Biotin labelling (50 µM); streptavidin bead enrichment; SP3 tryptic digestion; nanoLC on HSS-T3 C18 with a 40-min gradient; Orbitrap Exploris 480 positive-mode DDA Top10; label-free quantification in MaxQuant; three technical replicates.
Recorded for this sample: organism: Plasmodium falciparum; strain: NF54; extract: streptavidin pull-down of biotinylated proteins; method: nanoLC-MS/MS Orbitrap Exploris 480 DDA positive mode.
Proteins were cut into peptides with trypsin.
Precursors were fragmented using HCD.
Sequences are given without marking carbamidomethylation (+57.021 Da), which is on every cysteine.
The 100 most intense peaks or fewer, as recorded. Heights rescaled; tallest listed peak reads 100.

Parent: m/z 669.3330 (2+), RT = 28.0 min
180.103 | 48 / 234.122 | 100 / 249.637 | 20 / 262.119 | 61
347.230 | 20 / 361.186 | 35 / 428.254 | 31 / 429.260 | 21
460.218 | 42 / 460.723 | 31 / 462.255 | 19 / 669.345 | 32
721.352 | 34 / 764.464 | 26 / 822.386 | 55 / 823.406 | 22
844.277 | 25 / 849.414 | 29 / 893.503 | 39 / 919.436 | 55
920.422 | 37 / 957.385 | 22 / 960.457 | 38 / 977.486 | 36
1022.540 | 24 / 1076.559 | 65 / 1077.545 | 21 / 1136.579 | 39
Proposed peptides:
* NFVQQMQDISK 0.99
Formula: C57H92N16O19S
Monoisotopic mass: 1336.6445 Da
Mass error: +5.2 ppm
Cleavages seen: 6 of 10
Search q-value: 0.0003
Order not fixed by the main ion series: N1-F2, M6-Q7, I9-K11
Peak identities: a(2) 234.12, b(2) 262.12, y(3) 347.23, b(3) 361.19, y(4) 462.26, y(6) 721.35, y(7) 849.41, y(8)-NH3 960.46, y(8) 977.49, y(9) 1076.56